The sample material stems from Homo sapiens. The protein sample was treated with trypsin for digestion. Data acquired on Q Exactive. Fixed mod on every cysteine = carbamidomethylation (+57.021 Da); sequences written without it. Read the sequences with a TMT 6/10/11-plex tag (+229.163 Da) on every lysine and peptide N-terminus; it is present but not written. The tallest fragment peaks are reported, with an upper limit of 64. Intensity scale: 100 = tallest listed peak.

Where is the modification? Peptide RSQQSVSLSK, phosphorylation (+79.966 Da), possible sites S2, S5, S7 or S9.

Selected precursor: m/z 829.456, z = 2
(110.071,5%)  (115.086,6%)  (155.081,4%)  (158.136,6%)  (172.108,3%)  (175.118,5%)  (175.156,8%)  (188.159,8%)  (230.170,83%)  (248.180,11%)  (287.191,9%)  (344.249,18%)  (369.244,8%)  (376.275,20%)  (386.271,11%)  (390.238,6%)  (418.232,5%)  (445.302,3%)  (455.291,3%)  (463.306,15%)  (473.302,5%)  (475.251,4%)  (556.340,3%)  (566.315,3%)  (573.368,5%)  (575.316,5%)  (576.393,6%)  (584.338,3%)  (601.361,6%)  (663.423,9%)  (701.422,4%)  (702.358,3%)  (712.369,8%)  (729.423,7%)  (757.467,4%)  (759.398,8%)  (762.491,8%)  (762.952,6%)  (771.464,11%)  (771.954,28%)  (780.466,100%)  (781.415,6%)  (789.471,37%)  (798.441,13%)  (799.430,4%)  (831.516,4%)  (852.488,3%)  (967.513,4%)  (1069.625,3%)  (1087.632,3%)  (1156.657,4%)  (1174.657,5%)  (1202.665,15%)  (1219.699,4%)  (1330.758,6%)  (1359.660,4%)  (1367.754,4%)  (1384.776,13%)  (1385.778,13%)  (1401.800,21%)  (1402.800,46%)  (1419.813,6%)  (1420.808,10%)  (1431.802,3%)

The signal assigned to y4 at 663.423 and y5 at 762.491 is compatible with S5 and not with S7. Ion evidence (b2 at 473.302, b3 at 601.361 and b4 at 729.423) fits S5, not S2. Supporting ion data: y2 at 463.306, y4 at 663.423 and y5 at 762.491. Fit: S5, not S9. RSQQS[Phospho]VSLSK, with S5 as the site.

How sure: almost certain
Peaks accounted for: 230.170 whole tag; 376.275 y1; 386.271 b1; 455.291 b2-H2O; 463.306 y2; 473.302 b2; 573.368 a3; 576.393 y3; 584.338 b3-NH3; 601.361 b3; 663.423 y4; 701.422 a4; 729.423 b4; 762.491 y5; 780.466 parent-H3PO4++; 798.441 b5-H3PO4; 831.516 y6-H3PO4; 1087.632 y8-H3PO4; 1174.657 y9-H3PO4